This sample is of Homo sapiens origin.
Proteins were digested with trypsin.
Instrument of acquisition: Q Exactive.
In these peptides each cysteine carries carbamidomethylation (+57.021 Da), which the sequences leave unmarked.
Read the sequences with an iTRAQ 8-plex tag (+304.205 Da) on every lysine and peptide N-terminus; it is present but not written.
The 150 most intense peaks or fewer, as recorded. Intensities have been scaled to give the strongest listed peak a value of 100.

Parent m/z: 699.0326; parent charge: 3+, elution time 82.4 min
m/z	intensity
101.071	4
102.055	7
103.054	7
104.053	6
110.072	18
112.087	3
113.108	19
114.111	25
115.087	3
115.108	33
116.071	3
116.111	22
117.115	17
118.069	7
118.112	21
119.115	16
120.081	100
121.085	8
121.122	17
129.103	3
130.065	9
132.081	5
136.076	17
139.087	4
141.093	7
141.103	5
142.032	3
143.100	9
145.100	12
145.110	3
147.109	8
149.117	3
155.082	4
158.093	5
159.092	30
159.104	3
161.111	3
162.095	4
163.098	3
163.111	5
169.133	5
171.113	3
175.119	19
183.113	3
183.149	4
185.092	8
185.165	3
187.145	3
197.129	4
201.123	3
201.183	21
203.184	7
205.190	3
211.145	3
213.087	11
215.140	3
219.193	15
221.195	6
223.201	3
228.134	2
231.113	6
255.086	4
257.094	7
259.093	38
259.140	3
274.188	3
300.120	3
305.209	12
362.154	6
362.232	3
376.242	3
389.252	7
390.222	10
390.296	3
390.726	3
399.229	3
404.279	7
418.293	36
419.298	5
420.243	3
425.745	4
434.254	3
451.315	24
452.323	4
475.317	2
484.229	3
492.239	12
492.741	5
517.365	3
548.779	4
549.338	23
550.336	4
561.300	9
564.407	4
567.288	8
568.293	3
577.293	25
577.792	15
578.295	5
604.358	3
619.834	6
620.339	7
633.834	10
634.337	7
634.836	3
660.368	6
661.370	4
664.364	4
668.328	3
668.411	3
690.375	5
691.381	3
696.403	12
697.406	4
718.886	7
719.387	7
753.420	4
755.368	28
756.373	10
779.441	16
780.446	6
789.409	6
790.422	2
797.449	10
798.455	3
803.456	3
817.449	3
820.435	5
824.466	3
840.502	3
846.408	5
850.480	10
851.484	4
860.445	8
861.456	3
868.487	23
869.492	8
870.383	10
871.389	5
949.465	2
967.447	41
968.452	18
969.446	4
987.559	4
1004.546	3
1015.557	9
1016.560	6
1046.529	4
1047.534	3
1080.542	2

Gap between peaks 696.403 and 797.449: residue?
That is a gap of 101.046, so it matches threonine (T) (residue mass 101.048).

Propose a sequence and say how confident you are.
1. LMFTAFLPDSTGSFTR (99%)

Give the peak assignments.
104.053 -> imm M, 112.087 -> imm R-NH3, 113.108 -> tag reporter, 114.111 -> tag reporter, 115.108 -> tag reporter, 116.111 -> tag reporter, 117.115 -> tag reporter, 118.112 -> tag reporter, 119.115 -> tag reporter, 121.122 -> tag reporter, 158.093 -> y(1)-NH3, 175.119 -> y(1), 259.140 -> y(2)-NH3, 300.120 -> PDS internal, 390.296 -> a(1), 418.293 -> b(1), 419.298 -> b(1) M+1, 484.229 -> y(9)++, 549.338 -> b(2), 550.336 -> b(2) M+1, 567.288 -> y(5), 568.293 -> y(5) M+1, 668.328 -> y(6), 668.411 -> a(3), 696.403 -> b(3), 697.406 -> b(3) M+1, 755.368 -> y(7), 756.373 -> y(7) M+1, 779.441 -> b(4)-H2O, 780.446 -> b(4)-H2O M+1, 797.449 -> b(4), 798.455 -> b(4) M+1, 850.480 -> b(5)-H2O, 851.484 -> b(5)-H2O M+1, 868.487 -> b(5), 869.492 -> b(5) M+1, 870.383 -> y(8), 871.389 -> y(8) M+1, 967.447 -> y(9), 968.452 -> y(9) M+1, 987.559 -> a(6), 1015.557 -> b(6), 1016.560 -> b(6) M+1, 1080.542 -> y(10)

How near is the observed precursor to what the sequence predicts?
m/z calculated: 699.0327. Resulting error: -0.1 ppm.

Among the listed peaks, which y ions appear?
y1, y5, y6, y7, y8, y9 and y10.

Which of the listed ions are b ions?
b1, b2, b3, b4, b5 and b6.